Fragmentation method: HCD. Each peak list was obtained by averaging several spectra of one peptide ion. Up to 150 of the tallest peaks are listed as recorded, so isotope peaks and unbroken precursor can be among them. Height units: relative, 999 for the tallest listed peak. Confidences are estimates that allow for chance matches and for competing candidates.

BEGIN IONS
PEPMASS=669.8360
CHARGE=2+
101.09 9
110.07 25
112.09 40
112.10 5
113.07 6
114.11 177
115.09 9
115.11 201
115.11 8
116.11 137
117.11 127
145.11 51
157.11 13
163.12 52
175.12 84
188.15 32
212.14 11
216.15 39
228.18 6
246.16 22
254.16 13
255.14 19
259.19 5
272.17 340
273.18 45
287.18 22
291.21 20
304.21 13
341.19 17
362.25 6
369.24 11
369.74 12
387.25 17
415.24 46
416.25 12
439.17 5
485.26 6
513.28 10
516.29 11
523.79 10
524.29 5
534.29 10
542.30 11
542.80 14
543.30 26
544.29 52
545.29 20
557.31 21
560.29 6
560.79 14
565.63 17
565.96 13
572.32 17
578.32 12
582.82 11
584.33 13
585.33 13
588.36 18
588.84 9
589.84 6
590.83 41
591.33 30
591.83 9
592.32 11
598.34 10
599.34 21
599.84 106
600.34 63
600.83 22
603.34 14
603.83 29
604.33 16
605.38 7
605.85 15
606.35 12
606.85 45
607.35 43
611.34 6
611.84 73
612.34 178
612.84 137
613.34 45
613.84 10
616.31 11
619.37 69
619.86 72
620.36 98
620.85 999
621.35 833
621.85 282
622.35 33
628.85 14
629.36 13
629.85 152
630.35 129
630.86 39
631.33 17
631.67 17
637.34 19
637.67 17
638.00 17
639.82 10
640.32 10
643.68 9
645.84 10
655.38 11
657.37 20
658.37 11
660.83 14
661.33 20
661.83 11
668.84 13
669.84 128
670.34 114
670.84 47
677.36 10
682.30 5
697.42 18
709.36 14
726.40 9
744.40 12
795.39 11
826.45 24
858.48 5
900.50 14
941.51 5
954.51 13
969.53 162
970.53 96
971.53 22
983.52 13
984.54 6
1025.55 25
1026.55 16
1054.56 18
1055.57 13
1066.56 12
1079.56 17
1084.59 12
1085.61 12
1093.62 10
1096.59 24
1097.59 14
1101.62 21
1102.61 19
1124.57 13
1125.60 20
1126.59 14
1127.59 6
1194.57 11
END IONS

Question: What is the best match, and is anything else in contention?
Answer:
#1 (itraq4)-AAQEISRS(ph)PR, 99%

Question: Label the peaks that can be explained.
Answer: imm. R-NH3 at 112.09, tag reporter at 114.11, tag reporter at 115.11, tag reporter at 115.11, tag reporter at 116.11, tag reporter at 117.11, intact tag at 145.11, y(1)-H2O at 157.11, y(1) at 175.12, a(1) at 188.15, b(1) at 216.15, y(2)-H2O at 254.16, y(2)-NH3 at 255.14, a(2) at 259.19, y(2) at 272.17, y(2) 13C at 273.18, b(2) at 287.18, y(3)-H3PO4 at 341.19, a(3) at 387.25, b(3) at 415.24, b(3) 13C at 416.25, y(3) at 439.17, b(8)-H3PO4++ at 485.26, y(9)-H3PO4++ at 513.28, a(4) at 516.29, b(4) at 544.29, b(4) 13C at 545.29, y(5)-H3PO4 at 584.33, precursor-H3PO4++ at 620.85, precursor-H3PO4++ 13C at 621.35, precursor-H3PO4++ 13C2 at 621.85, precursor-H3PO4++ 13C3 at 622.35, b(5) at 657.37, b(5) 13C at 658.37, precursor-H2O++ at 660.83, precursor-NH3++ at 661.33, precursor-NH3++ 13C at 661.83, precursor++ at 669.84, precursor++ 13C at 670.34, precursor++ 13C2 at 670.84, y(5) at 682.30, y(6)-H3PO4 at 697.42, b(6)-H2O at 726.40, b(6) at 744.40, y(6) at 795.39, y(7)-H3PO4 at 826.45, b(7) at 900.50, y(8)-H3PO4 at 954.51, b(8)-H3PO4 at 969.53, b(8)-H3PO4 13C at 970.53, b(8)-H3PO4 13C2 at 971.53, y(9)-H3PO4 at 1025.55, y(9)-H3PO4 13C at 1026.55